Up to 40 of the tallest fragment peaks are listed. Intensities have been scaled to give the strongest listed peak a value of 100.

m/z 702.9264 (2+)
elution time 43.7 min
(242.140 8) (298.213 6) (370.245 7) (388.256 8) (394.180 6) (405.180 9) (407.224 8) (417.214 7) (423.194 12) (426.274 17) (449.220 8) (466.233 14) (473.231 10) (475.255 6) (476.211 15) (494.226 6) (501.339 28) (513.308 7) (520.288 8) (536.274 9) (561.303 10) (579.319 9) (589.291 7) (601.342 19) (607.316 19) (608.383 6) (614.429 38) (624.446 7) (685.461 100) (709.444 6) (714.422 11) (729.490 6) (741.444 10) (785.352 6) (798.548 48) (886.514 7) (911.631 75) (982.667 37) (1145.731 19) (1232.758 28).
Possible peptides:
1) ATSYALLALLQLK, confident, 99%
Error: -0.4 ppm | Backbone bonds with an ion: 9 of 12 | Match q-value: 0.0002 | From protein: Complement C3 (C3, P01024) | Position in protein: 1232-1244 | Residues whose order the peaks leave open: A1-T2, Q11-K13
Peak labels: y6 at 685.461 | y8 at 911.631 | y7 at 798.548 | y5 at 614.429 | y9 at 982.667 | y11 at 1232.758 | y4 at 501.339 | b6 at 607.316 | y10 at 1145.731 | int(ALLQ) at 426.274 | b5-H2O at 476.211 | a5 at 466.233 | b4 at 423.194 | a6 at 579.319 | b4-H2O at 405.180 | y3 at 388.256 | b9-H2O at 886.514 | y3-H2O at 370.245 | int(ALL) at 298.213 | b5 at 494.226

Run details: Taxonomy: Homo sapiens. Proteins were cut into peptides with trypsin. Instrument used: maXis.